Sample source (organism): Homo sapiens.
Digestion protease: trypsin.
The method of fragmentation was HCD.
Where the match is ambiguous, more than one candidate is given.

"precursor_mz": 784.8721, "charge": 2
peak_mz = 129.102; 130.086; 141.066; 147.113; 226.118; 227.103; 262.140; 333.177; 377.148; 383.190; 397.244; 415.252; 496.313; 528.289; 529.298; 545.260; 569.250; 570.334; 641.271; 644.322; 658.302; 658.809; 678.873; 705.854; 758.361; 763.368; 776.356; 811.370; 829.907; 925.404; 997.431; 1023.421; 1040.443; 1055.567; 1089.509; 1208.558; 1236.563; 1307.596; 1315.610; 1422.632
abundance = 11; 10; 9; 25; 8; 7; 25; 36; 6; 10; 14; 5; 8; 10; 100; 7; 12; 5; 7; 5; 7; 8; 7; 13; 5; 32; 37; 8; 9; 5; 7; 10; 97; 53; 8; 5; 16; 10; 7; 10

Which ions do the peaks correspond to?
147.113 y(1) +K; 262.140 y(2) +D; 333.177 y(3) +A; 529.298 y(5) +PV; 644.322 y(6) +D; 758.361 y(7) +N; 705.854 y(12)++; 641.271 b(4); 811.370 b(6) +GI; 925.404 b(7) +N; 1040.443 b(8) +D; 569.250 b(9)++ +P; 1236.563 b(10) +V; 1307.596 b(11) +A; 1422.632 b(12) +D; 129.102 y(1)-H2O; 130.086 y(1)-NH3; 1023.421 b(8)-NH3; 776.356 p-NH3++; 383.190 internal-DPVA

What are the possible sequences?
- [Carbamyl]-DRYYGINDPVADK - high

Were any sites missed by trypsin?
1, after R2.

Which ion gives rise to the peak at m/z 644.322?
The signal at m/z 644.322 is annotated y(6): the last 6 residues (DPVADK), charge 1+.